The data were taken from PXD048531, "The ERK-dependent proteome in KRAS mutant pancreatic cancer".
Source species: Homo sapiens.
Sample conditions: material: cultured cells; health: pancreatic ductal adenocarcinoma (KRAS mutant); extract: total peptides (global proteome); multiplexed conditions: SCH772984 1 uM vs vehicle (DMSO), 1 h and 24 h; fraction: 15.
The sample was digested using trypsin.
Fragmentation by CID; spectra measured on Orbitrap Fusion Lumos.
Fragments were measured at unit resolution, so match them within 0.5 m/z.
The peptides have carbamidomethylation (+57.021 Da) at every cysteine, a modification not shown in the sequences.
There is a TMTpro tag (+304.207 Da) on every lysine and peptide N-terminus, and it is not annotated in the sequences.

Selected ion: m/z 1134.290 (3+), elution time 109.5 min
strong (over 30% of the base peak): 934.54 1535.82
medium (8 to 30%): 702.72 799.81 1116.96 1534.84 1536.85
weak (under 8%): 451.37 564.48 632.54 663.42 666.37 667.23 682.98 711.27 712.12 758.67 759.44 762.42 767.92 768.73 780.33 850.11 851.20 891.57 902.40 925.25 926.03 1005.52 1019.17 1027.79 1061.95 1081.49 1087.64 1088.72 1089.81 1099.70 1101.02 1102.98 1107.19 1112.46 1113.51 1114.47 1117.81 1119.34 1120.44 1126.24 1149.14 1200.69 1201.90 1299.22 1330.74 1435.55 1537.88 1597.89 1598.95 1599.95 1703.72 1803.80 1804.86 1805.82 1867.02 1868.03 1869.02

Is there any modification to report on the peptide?
Yes: oxidation on M8.

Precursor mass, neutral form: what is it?
3399.848 Da. Working: subtract the proton mass 1.00728 from the m/z, then multiply by 3.

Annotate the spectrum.
- 451.37: y1
- 564.48: y2
- 762.42: y4
- 1087.64: y7
- 1597.89: y12
- 799.81: y12^2
- 850.11: y13^2
- 1867.02: y15
- 934.54: y15^2
- 1116.96: b7
- 1534.84: b11
- 1803.80: b14
- 925.25: y15-18^2
- 702.72: b10-18^2
- 1088.72: y7 13C
- 1117.81: b7 13C

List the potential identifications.
TFITSDFM[+15.9949]TGIPATPGNEIPVEVVLK
Estimated confidence: high

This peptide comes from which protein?
GMP synthase [glutamine-hydrolyzing] (GMPS, P49915), residues 639 to 664.